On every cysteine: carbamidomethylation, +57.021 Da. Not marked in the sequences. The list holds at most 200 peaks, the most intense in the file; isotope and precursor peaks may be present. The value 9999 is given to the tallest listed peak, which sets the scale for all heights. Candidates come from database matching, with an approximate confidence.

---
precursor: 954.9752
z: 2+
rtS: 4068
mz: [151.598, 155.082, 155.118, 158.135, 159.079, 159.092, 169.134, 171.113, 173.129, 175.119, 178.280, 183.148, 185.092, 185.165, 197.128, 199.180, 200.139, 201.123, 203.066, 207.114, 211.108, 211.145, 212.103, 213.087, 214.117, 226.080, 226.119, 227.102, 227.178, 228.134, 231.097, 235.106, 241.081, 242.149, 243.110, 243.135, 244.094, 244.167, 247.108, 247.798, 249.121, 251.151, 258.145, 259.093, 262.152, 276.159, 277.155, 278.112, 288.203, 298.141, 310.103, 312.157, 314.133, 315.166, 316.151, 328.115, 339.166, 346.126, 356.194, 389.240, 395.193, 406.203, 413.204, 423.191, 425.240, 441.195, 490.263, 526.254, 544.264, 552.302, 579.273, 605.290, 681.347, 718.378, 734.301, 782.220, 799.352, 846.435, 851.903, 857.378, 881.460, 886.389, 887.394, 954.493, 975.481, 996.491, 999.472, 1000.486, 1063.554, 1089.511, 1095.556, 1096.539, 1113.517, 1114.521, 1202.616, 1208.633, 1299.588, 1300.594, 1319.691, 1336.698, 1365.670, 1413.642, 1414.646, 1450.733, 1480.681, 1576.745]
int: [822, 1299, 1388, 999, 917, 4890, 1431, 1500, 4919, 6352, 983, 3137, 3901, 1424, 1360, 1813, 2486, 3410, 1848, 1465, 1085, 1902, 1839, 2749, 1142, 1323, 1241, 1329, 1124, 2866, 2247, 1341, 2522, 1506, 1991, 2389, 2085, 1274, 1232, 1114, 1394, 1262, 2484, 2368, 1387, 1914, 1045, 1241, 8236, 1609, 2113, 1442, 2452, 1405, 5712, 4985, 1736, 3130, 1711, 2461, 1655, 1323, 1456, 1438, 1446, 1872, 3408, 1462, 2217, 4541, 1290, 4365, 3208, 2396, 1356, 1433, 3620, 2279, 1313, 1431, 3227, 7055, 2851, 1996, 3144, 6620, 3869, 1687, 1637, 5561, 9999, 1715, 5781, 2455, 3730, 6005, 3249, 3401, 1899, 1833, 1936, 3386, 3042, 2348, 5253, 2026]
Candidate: EESINQIVDSLEYLEK
Match probability: 99%
Alternatives: nothing close
Modifications: none; Molecular formula: C83H133N19O32; Monoisotopic mass: 1907.9364 Da; Backbone bonds with an ion: 12 of 15; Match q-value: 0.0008; Observed mass: 1907.936 Da
Labelled peaks: a2 (231.097), b2-H2O (241.081), y2-H2O (258.145), b2 (259.093), y2 (276.159), internal DSL-H2O (298.141), internal SIN (315.166), internal DSL (316.151), b3-H2O (328.115), b3 (346.126), internal INQ (356.194), y3 (389.240), b4-H2O (441.195), y4 (552.302), y5 (681.347), y7 (881.460), y8 (996.491), y9 (1095.556), y10 (1208.633), y11-NH3 (1319.691), y11 (1336.698), y12 (1450.733)

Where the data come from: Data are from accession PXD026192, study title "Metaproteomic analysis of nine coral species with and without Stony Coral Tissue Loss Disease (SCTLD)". The protease used was trypsin. Analysis was carried out on Orbitrap Fusion Lumos.